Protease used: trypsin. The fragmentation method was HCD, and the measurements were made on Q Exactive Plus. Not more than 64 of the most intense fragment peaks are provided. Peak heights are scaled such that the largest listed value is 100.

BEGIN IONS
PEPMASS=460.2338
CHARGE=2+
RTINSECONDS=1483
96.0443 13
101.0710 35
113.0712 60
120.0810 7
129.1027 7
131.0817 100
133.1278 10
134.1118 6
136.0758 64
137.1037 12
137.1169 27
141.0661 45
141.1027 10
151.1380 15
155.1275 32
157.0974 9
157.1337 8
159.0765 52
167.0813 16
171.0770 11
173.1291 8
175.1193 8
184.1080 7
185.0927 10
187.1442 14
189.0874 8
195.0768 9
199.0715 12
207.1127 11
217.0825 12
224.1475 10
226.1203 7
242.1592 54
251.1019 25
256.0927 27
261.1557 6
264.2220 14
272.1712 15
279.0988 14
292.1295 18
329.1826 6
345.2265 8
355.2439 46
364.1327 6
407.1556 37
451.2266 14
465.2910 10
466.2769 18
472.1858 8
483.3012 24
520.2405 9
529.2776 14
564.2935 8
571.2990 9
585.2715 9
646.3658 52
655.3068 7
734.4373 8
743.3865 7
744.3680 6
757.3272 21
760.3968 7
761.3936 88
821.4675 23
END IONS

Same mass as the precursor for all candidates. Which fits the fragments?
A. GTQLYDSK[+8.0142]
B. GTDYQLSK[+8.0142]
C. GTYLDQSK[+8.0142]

B fits best.

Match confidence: 99%
Identified fragments:
| m/z | ion |
|---|---|
| 155.1275 | y1 |
| 242.1592 | y2 |
| 355.2439 | y3 |
| 483.3012 | y4 |
| 646.3658 | y5 |
| 761.3936 | y6 |
| 159.0765 | b2 |
| 137.1169 | y1-H2O |
| 224.1475 | y2-H2O |
| 465.2910 | y4-H2O |
| 466.2769 | y4-NH3 |
| 743.3865 | y6-H2O |
| 744.3680 | y6-NH3 |
| 141.0661 | b2-H2O |
| 256.0927 | b3-H2O |
| 131.0817 | a2 |
| 451.2266 | parent-H2O++ |
| 189.0874 | int TD-CO |
| 199.0715 | int TD-H2O |
| 217.0825 | int TD |
| 251.1019 | int DY-CO |
| 279.0988 | int DY |
| 292.1295 | int YQ |
| 329.1826 | int QLS |
| 407.1556 | int DYQ |
| 520.2405 | int DYQL |
| 101.0710 | imm. Q |
| 136.0758 | imm. Y |